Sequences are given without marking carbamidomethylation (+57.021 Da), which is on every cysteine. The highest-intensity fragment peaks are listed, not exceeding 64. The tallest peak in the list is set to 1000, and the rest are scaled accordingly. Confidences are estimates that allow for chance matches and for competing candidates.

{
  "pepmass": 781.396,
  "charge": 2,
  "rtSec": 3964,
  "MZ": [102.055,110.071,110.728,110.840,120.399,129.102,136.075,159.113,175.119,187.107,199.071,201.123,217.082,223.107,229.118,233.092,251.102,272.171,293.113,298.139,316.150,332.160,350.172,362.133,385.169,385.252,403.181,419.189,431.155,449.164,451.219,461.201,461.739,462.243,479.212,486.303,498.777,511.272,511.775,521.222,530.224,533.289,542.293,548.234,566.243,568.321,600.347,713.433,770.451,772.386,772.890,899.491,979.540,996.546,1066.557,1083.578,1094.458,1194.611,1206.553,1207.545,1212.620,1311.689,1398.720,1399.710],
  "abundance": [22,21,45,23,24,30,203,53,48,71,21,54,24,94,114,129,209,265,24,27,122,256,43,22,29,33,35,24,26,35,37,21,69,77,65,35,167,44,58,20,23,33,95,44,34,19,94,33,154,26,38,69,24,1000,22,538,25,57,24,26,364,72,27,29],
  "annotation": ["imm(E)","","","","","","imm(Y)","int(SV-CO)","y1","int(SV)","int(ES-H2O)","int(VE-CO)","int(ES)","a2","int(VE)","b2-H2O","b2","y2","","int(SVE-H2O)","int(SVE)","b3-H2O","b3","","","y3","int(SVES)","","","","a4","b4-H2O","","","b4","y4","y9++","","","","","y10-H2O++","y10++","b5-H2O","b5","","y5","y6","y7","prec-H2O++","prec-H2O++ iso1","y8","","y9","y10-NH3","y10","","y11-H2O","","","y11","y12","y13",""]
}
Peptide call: YSVESPEGLNTIPR (99%)
PTMs: none; Bond coverage: 13 of 13; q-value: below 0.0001; Order taken from the database: none

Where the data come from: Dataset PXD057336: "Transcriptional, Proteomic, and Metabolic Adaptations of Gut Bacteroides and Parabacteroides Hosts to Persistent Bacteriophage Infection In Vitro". Proteolysis was carried out with trypsin. Instrument = Orbitrap Exploris 480; fragmentation = HCD.